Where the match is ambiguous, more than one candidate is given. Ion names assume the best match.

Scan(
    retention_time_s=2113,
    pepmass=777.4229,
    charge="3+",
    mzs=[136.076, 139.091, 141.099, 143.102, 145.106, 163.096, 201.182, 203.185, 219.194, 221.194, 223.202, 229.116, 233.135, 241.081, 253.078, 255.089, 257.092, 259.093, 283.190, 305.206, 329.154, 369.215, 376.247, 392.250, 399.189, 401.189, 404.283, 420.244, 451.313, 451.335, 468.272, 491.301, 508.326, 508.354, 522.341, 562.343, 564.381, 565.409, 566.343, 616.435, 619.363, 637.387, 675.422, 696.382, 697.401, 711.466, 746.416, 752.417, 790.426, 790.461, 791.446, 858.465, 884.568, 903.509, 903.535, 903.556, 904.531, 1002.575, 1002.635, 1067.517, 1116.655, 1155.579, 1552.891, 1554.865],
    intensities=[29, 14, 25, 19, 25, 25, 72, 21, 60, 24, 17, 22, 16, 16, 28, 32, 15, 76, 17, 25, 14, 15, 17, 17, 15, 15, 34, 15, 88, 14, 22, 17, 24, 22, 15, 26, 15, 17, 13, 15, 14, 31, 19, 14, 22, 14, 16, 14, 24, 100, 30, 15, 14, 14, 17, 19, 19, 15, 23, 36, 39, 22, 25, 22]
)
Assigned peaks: {"y1": 451.313, "y3": 637.387, "y4": 752.417, "y7": 1067.517, "b1": 392.250, "b3": 562.343, "b4": 675.422, "b5": 790.461, "b6": 903.556, "b8": 1116.655, "y3-H2O": 619.363}
Top candidate: (itraq8)-SVALDIVNFGEEDEGK(itraq8) (almost certain, 99%)
Mods: an iTRAQ 8-plex tag on the N-terminus and an iTRAQ 8-plex tag on K16
Molecular formula: C88[13C]14H164N24[15N]2O35
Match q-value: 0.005
Protein: 26S proteasome non-ATPase regulatory subunit 4 homolog (Ahy_A01g003961, A0A445EUE2)
Taxon: Arachis hypogaea
Cleavage: one end was not made by the enzyme

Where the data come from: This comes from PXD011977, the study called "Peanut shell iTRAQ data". The sample comes from Arachis hypogaea. Sample conditions: run type: fraction series; material: shell; extract: high-pH reversed-phase peptide fraction; itraq channels: mixed treatment conditions. Enzyme used for proteolysis: trypsin. The mass spectrometer was TripleTOF 5600.